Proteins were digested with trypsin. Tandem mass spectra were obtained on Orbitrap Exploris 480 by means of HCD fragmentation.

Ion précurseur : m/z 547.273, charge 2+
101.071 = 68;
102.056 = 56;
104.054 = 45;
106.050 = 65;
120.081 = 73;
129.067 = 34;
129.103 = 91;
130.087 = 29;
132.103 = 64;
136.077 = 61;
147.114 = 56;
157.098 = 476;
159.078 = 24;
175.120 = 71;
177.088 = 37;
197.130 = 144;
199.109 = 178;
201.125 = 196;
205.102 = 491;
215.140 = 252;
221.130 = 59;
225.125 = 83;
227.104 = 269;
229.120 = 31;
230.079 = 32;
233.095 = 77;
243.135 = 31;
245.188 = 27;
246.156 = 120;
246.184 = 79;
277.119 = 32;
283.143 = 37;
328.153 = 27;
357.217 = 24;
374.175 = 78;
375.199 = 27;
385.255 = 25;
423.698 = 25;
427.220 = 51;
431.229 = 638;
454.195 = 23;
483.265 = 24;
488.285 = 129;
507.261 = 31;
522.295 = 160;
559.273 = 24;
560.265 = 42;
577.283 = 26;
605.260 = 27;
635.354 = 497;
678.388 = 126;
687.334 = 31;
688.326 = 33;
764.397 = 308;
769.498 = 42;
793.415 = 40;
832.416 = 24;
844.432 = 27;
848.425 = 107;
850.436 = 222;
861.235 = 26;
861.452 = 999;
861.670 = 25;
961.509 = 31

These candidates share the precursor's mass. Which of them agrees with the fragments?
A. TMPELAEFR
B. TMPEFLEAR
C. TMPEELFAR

Chosen: B (TMPEFLEAR). b and y ion matches: 6 for A, 9 for B and 7 for C.

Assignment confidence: 99%
Peak labels: [(175.120, "y1"), (246.156, "y2"), (375.199, "y3"), (488.285, "y4"), (635.354, "y5"), (764.397, "y6"), (861.452, "y7"), (431.229, "y7^2"), (233.095, "b2"), (205.102, "a2"), (199.109, "int(PE-CO)"), (215.140, "int(LE-CO)"), (225.125, "int(LE-H2O)"), (227.104, "int(PE)"), (243.135, "int(LE)"), (277.119, "int(EF)"), (374.175, "int(PEF)"), (687.334, "int(PEFLEA)"), (102.056, "immonium E"), (104.054, "immonium M"), (120.081, "immonium F")]